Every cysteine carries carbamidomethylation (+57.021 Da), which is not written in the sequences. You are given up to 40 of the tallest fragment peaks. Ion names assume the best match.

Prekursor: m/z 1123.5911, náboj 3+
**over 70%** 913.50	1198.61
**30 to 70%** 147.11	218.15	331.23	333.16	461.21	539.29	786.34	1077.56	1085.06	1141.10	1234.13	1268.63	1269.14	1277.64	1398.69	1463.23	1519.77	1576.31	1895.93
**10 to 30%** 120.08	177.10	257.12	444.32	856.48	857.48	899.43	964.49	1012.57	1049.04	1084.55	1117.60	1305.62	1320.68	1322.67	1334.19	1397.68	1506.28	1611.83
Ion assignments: {"y1": 147.11, "y2": 218.15, "y3": 331.23, "y4": 444.32, "b11²⁺": 539.29, "b10": 964.49, "b21²⁺": 1049.04, "b11": 1077.56, "b22²⁺": 1084.55, "p-H2O³⁺": 1117.60, "b23²⁺": 1141.10, "b24²⁺": 1198.61, "b25²⁺": 1234.13, "b26-H2O²⁺": 1268.63, "b26-NH3²⁺": 1269.14, "b26²⁺": 1277.64, "b27²⁺": 1334.19, "b29²⁺": 1463.23, "b30²⁺": 1519.77, "b31²⁺": 1576.31, "b32²⁺": 1611.83}
Candidates: {"RAASGYASSLLPSAGPRPEVEALDASLEELLAK": 0.90}
Molecular formula: C147H242N40O50 | Theoretical neutral mass: 3367.7623 Da | Mass error: -3.2 ppm | Cleavages seen: 13 of 32 | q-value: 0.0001 | Order not shown by the fragments: R1-L10, P12-E21

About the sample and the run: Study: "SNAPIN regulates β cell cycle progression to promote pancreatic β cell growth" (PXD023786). Species of origin: Mus musculus. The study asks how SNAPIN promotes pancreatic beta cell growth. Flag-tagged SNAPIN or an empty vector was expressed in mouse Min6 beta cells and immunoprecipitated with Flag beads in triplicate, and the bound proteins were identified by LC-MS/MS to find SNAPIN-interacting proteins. Experimental condition: strain: Min6; material: pancreatic beta cell line cells; treatment: anti-Flag pull-down; extract: Flag immunoprecipitation eluate. Protein digestion was performed with trypsin. Instrument: Orbitrap Fusion Lumos, HCD.